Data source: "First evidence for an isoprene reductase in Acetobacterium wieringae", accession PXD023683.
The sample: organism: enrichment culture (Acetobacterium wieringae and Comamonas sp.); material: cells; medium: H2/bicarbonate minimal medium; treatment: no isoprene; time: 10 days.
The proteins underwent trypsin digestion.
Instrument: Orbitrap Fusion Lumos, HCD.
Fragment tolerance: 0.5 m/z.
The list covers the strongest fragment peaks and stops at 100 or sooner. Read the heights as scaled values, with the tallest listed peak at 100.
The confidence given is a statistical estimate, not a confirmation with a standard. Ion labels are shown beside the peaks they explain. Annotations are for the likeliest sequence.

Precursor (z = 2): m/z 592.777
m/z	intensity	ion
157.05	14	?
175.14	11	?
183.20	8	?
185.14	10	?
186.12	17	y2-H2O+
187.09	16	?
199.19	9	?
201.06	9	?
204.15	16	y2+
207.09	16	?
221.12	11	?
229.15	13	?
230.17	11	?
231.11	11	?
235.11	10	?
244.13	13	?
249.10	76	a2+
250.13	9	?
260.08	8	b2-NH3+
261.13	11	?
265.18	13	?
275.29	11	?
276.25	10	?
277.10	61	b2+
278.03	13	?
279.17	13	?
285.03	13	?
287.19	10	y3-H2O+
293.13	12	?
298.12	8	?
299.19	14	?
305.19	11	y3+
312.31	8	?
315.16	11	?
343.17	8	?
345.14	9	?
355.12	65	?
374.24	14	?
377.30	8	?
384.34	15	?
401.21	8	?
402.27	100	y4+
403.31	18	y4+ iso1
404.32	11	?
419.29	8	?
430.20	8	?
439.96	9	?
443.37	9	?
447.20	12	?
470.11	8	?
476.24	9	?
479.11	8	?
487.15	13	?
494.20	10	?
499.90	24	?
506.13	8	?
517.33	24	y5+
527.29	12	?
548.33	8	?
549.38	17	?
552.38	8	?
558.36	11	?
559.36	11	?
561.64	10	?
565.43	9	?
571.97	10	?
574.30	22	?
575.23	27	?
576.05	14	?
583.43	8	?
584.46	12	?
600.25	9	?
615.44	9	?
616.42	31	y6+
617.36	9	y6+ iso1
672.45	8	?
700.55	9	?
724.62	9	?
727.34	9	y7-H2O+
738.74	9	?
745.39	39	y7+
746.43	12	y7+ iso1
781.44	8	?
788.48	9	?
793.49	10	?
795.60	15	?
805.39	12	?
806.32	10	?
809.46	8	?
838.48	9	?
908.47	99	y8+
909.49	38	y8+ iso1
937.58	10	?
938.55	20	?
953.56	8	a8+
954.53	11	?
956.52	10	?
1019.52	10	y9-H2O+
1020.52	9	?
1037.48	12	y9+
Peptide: FEYEVDPTGK - 0.99
Theoretical neutral mass: 1183.5397 Da; Matched intensity: 39%; Backbone bonds with an ion: 8 of 9; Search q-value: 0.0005; Order taken from the database: G9-K10